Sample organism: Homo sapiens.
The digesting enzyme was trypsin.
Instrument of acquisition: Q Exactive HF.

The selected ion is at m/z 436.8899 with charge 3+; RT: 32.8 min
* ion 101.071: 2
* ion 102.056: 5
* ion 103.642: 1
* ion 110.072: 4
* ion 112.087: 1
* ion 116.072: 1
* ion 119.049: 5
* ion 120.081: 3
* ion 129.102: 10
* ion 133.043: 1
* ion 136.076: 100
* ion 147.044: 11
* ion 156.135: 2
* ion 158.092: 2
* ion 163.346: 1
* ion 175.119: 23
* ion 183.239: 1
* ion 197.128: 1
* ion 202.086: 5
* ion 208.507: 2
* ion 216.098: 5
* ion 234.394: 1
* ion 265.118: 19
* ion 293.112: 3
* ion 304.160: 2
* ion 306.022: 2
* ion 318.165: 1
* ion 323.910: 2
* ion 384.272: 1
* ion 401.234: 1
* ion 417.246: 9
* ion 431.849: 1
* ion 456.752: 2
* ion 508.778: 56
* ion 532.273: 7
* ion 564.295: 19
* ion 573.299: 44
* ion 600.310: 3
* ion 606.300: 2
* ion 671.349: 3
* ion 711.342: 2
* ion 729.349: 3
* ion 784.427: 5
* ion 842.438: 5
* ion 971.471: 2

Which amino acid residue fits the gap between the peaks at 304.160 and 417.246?
Spacing 113.086 -> leucine or isoleucine (L/I), residue mass 113.084.

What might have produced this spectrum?
YESQLRDLER (0.99)

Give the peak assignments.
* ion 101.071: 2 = immonium Q
* ion 102.056: 5 = immonium E
* ion 103.642: 1 = none
* ion 110.072: 4 = none
* ion 112.087: 1 = immonium R-17
* ion 116.072: 1 = none
* ion 119.049: 5 = none
* ion 120.081: 3 = none
* ion 129.102: 10 = none
* ion 133.043: 1 = none
* ion 136.076: 100 = immonium Y
* ion 147.044: 11 = none
* ion 156.135: 2 = none
* ion 158.092: 2 = y1-17
* ion 163.346: 1 = none
* ion 175.119: 23 = y1
* ion 183.239: 1 = none
* ion 197.128: 1 = none
* ion 202.086: 5 = none
* ion 208.507: 2 = none
* ion 216.098: 5 = internal SQ
* ion 234.394: 1 = none
* ion 265.118: 19 = a2
* ion 293.112: 3 = b2
* ion 304.160: 2 = y2
* ion 306.022: 2 = none
* ion 318.165: 1 = none
* ion 323.910: 2 = none
* ion 384.272: 1 = none
* ion 401.234: 1 = y6^2
* ion 417.246: 9 = y3
* ion 431.849: 1 = none
* ion 456.752: 2 = y7-17^2
* ion 508.778: 56 = y8^2
* ion 532.273: 7 = y4
* ion 564.295: 19 = y9-18^2
* ion 573.299: 44 = y9^2
* ion 600.310: 3 = none
* ion 606.300: 2 = none
* ion 671.349: 3 = y5-17
* ion 711.342: 2 = none
* ion 729.349: 3 = none
* ion 784.427: 5 = y6-17
* ion 842.438: 5 = none
* ion 971.471: 2 = none

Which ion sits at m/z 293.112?
The signal at m/z 293.112 corresponds to b2, namely the first 2 residues (YE), charge 1+.